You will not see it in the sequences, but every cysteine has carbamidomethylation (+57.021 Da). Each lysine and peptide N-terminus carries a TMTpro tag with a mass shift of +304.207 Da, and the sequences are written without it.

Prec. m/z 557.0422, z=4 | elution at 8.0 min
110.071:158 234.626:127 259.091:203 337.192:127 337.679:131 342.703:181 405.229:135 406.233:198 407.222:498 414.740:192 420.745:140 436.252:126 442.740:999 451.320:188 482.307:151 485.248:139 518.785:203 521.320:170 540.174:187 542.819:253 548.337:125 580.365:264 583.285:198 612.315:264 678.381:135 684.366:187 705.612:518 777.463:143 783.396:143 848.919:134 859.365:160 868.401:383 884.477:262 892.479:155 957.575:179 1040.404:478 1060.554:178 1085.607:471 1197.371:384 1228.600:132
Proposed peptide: MIEVDPEAPTEEEK 90%
Modified residues: only the fixed ones
Chemical formula: C84[13C]14H159N17[15N]4O34S
Precursor error: -1.5 ppm
Backbone bonds with an ion: 7 of 13
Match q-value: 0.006
Taxon: Homo sapiens
Labelled peaks: 451.320 = y1 +K, 580.365 = y2 +E, 518.785 = y6(2+), 436.252 = b1 +M, 678.381 = b3 +IE, 777.463 = b4 +V, 892.479 = b5 +D

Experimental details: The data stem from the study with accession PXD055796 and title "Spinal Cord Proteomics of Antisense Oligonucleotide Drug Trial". The sample derives from Homo sapiens. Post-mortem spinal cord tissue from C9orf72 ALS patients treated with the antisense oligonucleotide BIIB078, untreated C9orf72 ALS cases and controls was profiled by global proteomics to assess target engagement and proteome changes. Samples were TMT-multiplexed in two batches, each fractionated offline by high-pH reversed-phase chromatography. Enzymatic digestion was performed using trypsin. Fragmentation was carried out by HCD, with Orbitrap Astral as the instrument.